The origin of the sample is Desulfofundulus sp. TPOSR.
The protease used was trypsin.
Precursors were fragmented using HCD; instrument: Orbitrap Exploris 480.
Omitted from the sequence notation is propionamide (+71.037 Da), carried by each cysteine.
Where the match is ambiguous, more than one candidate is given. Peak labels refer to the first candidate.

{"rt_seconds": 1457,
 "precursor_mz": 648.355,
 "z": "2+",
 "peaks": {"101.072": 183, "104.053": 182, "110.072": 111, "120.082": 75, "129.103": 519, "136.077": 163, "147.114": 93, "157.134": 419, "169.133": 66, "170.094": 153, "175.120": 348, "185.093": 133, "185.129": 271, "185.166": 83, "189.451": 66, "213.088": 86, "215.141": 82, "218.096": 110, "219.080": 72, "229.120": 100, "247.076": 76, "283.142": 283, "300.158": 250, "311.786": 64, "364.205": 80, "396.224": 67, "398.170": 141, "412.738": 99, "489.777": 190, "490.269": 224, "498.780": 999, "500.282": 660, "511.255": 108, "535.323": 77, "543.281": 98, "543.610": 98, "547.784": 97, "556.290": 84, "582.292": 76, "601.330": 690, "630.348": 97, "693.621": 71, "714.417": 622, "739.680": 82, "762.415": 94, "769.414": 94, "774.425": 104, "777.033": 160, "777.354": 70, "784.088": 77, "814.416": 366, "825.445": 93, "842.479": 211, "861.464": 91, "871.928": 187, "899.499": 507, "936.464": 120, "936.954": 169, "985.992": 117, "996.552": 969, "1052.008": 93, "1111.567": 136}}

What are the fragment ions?
y1 +R	175.120
y4 +PVE	500.282
y5 +T	601.330
y6 +L	714.417
y7 +Q	842.479
y8 +G	899.499
y9 +P	996.552
y9²⁺	498.780
y10 +D	1111.567
y10²⁺	556.290
b2 +AL	185.129
b3 +D	300.158
b6 +PGQ	582.292
y7-NH3	825.445
y7-H2O²⁺	412.738
y9-H2O²⁺	489.777
y9-NH3²⁺	490.269
y10-NH3²⁺	547.784
a2	157.134
int. DP-CO	185.093
int. DP	213.088
int. LT	215.141
int. LD	229.120
int. PGQ	283.142
int. PGQL	396.224
int. DPGQ	398.170
Q immonium	101.072

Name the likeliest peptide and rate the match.
1. ALDPGQLTPVER, 0.99

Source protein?
Site-specific DNA-methyltransferase (adenine-specific) (SAMN02745219_03023, A0A1M6L0U3, Desulfofundulus thermosubterraneus), residues 104 to 115.